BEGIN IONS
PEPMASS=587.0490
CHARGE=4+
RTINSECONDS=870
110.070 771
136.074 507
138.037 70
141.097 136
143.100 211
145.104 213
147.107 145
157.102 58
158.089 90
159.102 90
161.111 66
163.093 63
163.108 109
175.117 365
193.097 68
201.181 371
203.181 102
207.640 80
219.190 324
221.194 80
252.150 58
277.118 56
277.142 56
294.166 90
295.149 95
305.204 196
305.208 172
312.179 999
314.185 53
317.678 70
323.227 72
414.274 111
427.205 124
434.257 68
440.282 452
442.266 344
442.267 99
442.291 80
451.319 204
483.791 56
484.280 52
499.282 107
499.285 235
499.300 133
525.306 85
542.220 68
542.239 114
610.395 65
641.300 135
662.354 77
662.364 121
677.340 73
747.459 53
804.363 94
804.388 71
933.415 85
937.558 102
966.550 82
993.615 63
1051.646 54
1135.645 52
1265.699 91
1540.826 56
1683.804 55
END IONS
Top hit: [iTRAQ8plex]-IEDINMTEEERTEK[iTRAQ8plex]
Probability: 50%
Observed mass: 2344.167 Da
Peak labels: y1 +K[iTRAQ8plex] 451.319 | y5 966.550 | b3 +[iTRAQ8plex]-IED 662.364

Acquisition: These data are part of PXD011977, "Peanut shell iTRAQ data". This sample is of Arachis hypogaea origin. Experimental condition: run type: fraction series; material: shell; extract: high-pH reversed-phase peptide fraction; itraq channels: mixed treatment conditions. Digest: trypsin. For these measurements the instrument was TripleTOF 5600.